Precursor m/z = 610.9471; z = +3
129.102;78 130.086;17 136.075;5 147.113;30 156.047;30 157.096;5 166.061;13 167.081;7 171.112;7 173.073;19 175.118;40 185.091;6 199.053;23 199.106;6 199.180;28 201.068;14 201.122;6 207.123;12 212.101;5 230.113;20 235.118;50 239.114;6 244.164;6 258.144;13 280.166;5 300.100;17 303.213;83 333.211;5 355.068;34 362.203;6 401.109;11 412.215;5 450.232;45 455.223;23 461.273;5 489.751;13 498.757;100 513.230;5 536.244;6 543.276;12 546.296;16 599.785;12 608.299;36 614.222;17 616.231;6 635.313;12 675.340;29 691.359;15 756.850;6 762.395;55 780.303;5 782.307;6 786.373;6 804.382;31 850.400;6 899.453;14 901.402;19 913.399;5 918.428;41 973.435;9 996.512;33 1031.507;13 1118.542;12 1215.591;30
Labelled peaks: 173.073 a2, 175.118 y1, 201.068 b2, 303.213 y2, 412.215 int PSLN, 513.230 int PTQGE, 546.296 y4, 599.785 y10-NH3 2+, 608.299 y10 2+, 616.231 b6, 675.340 y5, 756.850 y13-NH3 2+, 782.307 b8-H2O, 786.373 y6-H2O, 804.382 y6, 901.402 y7-NH3, 913.399 b9, 918.428 y7, 1031.507 y8, 1118.542 y9, 1215.591 y10
Plausible peptides:
1. CPTQGEPSLNEEQDKR (confidence 0.99)
Backbone bonds with an ion: 10 of 15
Order not shown by the fragments: C1-P2, T3-E6, Q13-D14

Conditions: Organisms in this study: Aedes aegypti and Dengue virus. The peptides come from proteins digested with trypsin.